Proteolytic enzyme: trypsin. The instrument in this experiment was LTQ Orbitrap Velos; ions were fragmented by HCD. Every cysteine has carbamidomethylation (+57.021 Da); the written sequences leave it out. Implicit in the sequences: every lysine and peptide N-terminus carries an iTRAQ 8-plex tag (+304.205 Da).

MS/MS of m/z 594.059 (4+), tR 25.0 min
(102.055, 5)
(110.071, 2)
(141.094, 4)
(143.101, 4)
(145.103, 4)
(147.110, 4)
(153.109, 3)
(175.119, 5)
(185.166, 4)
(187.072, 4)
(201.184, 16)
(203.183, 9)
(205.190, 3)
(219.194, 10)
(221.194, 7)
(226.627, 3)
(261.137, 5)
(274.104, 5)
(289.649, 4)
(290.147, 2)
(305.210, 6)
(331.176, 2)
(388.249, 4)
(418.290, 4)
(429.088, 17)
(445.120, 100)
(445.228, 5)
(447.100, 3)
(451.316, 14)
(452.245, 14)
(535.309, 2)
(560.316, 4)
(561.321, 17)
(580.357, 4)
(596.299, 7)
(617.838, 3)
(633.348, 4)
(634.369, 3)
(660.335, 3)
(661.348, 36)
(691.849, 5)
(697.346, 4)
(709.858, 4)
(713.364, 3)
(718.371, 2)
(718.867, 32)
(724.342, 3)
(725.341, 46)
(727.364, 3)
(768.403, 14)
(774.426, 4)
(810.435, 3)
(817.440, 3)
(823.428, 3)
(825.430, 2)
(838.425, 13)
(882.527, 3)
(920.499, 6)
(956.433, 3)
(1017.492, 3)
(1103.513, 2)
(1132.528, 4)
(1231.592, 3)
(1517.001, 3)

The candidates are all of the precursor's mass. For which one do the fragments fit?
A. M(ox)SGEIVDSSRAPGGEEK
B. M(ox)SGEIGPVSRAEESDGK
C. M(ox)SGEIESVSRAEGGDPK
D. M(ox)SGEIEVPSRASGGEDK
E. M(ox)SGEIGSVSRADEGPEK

The answer is A, M(ox)SGEIVDSSRAPGGEEK.

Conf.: 99%
Peak identities:
725.34 b4
661.35 y10++
718.87 y11++
452.25 b1
451.32 y1
768.40 y12++
838.43 b5
596.30 b3
920.50 y6
305.21 whole tag
102.06 E immonium
691.85 b10++
445.23 y14++++
274.10 internal SGE
709.86 y11-H2O++
580.36 y2
774.43 b5-CH4SO
697.35 a4
727.36 b11++
810.44 a5
617.84 y9++
823.43 y5
718.37 b11-H2O++
331.18 internal SSR